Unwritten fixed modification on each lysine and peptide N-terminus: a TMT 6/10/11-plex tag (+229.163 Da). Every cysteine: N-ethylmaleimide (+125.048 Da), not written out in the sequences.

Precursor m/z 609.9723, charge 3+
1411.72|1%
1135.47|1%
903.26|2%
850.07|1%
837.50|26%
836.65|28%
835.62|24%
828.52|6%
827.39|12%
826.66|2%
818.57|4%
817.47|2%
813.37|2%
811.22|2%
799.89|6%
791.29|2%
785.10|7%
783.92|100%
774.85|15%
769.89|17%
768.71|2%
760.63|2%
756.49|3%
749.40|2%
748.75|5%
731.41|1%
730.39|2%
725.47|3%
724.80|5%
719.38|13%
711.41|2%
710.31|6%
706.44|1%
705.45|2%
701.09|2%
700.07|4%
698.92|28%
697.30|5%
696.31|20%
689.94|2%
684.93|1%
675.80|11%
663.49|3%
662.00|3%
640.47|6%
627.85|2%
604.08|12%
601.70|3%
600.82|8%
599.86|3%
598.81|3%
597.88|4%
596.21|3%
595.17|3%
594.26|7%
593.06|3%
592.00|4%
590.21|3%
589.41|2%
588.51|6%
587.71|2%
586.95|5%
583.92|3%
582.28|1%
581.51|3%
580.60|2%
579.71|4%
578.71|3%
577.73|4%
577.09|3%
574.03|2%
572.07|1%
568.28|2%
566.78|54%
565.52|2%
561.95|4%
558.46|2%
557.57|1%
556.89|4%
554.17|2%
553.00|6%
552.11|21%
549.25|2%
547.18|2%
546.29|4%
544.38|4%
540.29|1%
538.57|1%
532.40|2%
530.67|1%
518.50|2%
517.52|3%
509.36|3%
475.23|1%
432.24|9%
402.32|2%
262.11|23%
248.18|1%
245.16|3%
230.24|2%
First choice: SDCKDFASESR (secure, 99%)
PTMs: only the fixed ones
Bonds covered: 9 of 10
Protein: Heat shock protein 75 kDa, mitochondrial (Trap1, Q9CQN1)
Species: Mus musculus
Residues whose order the peaks leave open: C3-K4
Annotation: 245.16 is y2-NH3, 262.11 is y2, 432.24 is b2, 509.36 is b4++, 566.78 is b5++, 604.08 is parent-H2O+++, 640.47 is b6++, 675.80 is b7++, 696.31 is y6, 697.30 is y6 13C, 698.92 is y9++, 719.38 is b8++, 756.49 is y10++, 774.85 is b9-H2O++, 783.92 is b9++, 827.39 is b10++

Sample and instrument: Taxonomy: Mus musculus. The digestion used trypsin. MS/MS on LTQ Orbitrap Velos, fragmentation by CID. The fragment scans are low resolution (about ±0.5 m/z).